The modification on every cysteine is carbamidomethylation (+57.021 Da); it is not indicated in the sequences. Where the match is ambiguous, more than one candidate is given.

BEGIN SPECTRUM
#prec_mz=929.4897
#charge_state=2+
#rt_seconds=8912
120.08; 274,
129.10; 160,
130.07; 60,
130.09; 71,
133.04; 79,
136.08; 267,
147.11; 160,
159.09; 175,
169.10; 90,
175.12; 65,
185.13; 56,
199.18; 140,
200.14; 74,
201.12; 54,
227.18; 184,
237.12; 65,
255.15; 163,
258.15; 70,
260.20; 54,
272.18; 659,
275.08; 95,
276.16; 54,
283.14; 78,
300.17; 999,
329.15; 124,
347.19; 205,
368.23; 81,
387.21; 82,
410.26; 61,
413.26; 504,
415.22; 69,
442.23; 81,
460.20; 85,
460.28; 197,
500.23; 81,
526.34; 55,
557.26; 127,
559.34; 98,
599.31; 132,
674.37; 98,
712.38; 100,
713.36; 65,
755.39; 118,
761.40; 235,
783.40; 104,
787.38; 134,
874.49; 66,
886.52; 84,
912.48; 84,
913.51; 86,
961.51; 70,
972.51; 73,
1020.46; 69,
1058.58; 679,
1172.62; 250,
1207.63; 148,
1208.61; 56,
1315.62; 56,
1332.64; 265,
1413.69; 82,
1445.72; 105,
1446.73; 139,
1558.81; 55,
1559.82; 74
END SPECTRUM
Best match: WLLLCNPSLSDVIAEK
Estimated probability: 99%
Could also be: none found
Mods: only the fixed ones
Elemental formula: C84H136N20O25S
Calculated monoisotopic mass: 1856.9706 Da
Explained intensity: 69%
Bond coverage: 14 of 15
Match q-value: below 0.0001
Fragment ions:
y1-H2O: 129.10
y1-NH3: 130.09
immonium C(cam): 133.04
y1: 147.11
immonium W: 159.09
int. IA: 185.13
int. LL-CO: 199.18
int. SL: 201.12
int. LL: 227.18
y2-H2O: 258.15
a2: 272.18
int. CN: 275.08
y2: 276.16
b2: 300.17
y3: 347.19
int. LLC: 387.21
b3: 413.26
y4: 460.28
int. PSLSD: 500.23
b4: 526.34
y5: 559.34
int. PSLSDV: 599.31
y6: 674.37
y7: 761.40
b6-NH3: 783.40
y8: 874.49
y9: 961.51
y10: 1058.58
y11: 1172.62
y12-NH3: 1315.62
y12: 1332.64
y13: 1445.72
y13 M+1: 1446.73
y14: 1558.81
y14 M+1: 1559.82

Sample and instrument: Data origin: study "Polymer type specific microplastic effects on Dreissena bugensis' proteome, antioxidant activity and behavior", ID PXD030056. Sample origin: Dreissena rostriformis bugensis. Recorded for this sample: material: digestive gland. For digestion, trypsin was used. Spectrometer: Q Exactive HF-X.